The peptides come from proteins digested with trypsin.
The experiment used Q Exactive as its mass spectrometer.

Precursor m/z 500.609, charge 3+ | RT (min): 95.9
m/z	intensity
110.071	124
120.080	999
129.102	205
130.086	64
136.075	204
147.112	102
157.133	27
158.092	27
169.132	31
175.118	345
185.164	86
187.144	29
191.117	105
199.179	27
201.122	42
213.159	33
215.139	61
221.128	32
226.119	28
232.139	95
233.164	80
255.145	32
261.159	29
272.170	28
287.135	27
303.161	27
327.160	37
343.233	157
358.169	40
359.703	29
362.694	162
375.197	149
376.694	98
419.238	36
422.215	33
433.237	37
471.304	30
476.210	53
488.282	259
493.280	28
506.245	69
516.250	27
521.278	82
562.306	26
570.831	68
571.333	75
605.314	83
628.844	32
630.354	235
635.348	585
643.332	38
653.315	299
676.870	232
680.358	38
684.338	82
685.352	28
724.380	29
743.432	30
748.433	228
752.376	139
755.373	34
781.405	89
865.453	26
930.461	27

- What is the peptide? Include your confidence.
  FPDRHVIFLAER
Confidence in the match: 0.99

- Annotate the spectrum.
  F immonium = 120.080; y5 = 635.348; y1 = 175.118; b5 = 653.315; y4 = 488.282; y11++ = 676.870; y6 = 748.433; y3 = 375.197; b6 = 752.376; H immonium = 110.071; b6++ = 376.694; int. VI-CO = 185.164; int. PDRHV = 605.314; int. IF-CO = 233.164; y9++ iso1 = 571.333; int. PDRH = 506.245; y9++ = 570.831; y3-NH3 = 358.169; b5++ = 327.160; b7++ = 433.237; int. VI = 213.159; int. IF = 261.159; a6 = 724.380; y1-NH3 = 158.092; y2-NH3 = 287.135; b4 = 516.250; b7 = 865.453